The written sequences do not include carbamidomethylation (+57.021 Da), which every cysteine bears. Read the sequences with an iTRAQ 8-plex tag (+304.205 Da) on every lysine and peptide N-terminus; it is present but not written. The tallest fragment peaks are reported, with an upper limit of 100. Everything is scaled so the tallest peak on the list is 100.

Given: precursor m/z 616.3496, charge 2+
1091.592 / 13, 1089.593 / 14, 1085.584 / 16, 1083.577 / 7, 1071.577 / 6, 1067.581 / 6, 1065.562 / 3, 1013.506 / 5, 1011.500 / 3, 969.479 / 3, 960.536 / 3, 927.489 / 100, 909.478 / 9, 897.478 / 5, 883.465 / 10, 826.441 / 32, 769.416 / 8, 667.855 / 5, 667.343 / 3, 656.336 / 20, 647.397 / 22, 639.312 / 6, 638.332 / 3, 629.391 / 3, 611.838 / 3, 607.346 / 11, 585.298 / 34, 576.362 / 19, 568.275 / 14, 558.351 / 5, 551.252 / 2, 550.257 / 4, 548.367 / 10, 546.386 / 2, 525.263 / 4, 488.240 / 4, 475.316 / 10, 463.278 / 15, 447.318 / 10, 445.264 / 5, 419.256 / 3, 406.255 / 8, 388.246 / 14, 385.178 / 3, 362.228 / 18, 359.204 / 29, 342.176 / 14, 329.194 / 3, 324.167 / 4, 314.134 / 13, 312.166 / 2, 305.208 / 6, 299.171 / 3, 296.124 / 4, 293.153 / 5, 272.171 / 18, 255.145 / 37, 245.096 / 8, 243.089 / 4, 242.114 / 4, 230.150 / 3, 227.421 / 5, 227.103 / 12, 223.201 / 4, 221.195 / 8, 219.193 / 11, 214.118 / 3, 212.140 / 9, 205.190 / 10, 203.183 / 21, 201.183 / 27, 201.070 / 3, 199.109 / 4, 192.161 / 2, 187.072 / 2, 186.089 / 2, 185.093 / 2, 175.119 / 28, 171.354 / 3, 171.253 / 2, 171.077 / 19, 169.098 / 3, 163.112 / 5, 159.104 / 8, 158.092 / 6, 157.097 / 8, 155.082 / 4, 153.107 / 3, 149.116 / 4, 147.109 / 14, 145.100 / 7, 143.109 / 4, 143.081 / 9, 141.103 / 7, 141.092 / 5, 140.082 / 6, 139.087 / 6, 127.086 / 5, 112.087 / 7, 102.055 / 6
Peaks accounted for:
102.06: imm E
112.09: imm R-NH3
158.09: y1-NH3
175.12: y1
255.15: y2-NH3
272.17: y2
293.15: y5++
296.12: int(PES-H2O)
314.13: int(PES)
342.18: y3-NH3
359.20: y3
406.26: b1
445.26: b2-H2O
463.28: b2
488.24: y4
548.37: a3
558.35: b3-H2O
568.28: y5-NH3
576.36: b3
585.30: y5
607.35: p-H2O++
629.39: b4-H2O
638.33: y6-H2O
639.31: y6-NH3
647.40: b4
656.34: y6
769.42: y7
826.44: y8
960.54: b7
Peptide candidates:
1) TGLAPESPR [almost certain]
Modified residues: only the fixed ones | Cleavages seen: 8 of 8 | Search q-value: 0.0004

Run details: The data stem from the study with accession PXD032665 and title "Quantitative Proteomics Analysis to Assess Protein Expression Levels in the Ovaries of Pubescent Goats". The sample comes from Capra hircus. Digest: trypsin. The instrument in this experiment was Q Exactive HF.